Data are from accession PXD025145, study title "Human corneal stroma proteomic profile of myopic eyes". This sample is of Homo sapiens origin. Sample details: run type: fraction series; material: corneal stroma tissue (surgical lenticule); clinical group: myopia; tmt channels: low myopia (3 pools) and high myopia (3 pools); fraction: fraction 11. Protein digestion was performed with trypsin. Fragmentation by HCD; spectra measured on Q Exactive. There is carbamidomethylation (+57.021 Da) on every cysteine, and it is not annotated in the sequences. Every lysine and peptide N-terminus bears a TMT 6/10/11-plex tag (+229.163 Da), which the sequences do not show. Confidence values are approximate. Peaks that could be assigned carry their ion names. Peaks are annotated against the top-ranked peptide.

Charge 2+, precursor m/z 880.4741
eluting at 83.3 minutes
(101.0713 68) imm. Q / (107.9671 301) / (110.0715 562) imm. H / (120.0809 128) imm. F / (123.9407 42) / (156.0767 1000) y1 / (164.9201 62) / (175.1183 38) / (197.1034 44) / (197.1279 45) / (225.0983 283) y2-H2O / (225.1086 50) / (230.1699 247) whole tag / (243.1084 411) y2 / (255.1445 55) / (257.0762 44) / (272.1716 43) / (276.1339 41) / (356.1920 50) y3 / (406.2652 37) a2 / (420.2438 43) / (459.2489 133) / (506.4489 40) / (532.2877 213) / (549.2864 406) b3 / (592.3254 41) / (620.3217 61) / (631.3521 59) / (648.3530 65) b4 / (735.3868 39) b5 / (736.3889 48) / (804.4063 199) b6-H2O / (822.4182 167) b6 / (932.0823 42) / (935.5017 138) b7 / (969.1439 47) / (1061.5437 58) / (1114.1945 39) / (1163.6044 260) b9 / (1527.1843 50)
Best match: GFDVSSILDLQLSH
Chance of being right: 0.99
Other contenders: none close
Modifications: only the fixed ones
Chemical formula: C76[13C]4H127N18[15N]O25
Error: -1.1 ppm
Share of listed intensity explained: 71%
Bonds covered: 9 of 13
Protein's organism: Homo sapiens
Neutral mass: 1758.934 Da
Order not fixed by the main ion series: G1-D3, L8-D9, L10-Q11